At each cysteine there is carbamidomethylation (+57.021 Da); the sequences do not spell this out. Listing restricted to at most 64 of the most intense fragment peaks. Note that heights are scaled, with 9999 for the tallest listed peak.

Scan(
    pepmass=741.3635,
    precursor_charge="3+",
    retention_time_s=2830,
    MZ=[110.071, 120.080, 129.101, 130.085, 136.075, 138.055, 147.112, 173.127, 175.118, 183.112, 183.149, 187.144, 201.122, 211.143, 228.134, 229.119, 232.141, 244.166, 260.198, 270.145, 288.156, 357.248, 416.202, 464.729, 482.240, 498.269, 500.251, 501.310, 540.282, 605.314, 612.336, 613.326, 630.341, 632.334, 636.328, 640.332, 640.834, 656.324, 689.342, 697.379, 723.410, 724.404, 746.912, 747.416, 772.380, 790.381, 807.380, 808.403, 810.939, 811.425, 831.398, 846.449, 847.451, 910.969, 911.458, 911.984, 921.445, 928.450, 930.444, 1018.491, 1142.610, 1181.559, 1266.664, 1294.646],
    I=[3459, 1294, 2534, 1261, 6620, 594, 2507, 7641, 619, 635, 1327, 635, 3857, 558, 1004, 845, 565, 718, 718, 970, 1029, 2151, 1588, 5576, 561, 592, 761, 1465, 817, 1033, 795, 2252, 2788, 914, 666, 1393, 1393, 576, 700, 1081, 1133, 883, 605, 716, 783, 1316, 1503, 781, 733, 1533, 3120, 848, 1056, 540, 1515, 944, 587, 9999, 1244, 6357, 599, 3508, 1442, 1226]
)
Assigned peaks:
  175.118 y1 +R
  232.141 y2 +G
  605.314 y5 +MIE
  831.398 y7 +PE
  416.202 y7 2+
  928.450 y8 +P
  464.729 y8 2+
  689.342 b6
  790.381 b7 +T
  1018.491 b9 +LD
  1181.559 b10 +Y
  1294.646 b11 +L
  229.119 y4-NH3 2+
  228.134 b4-NH3 2+
  772.380 b7-H2O
  183.149 internal LP-CO
  211.143 internal LP
  136.075 Y immonium
Candidate sequences:
* RTTLCGTLDYLPPEMIEGR (very strong, 99%)
PTMs: only the fixed ones
Chemical formula: C95H156N26O31S2
Theoretical neutral mass: 2221.0871 Da
Error: -8.3 ppm
Share of listed intensity explained: 43%
Source protein: Aurora kinase A (AURKA, O14965)
Position in protein: 286-304
Neutral mass: 2221.069 Da

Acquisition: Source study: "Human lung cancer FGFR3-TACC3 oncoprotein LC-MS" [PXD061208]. This sample is of Homo sapiens origin. Experimental condition: strain: A549; material: cell lysate immunoprecipitate; extract: anti-FLAG immunoprecipitation. Protease: trypsin. Instrument and fragmentation method: Orbitrap Exploris 480, HCD.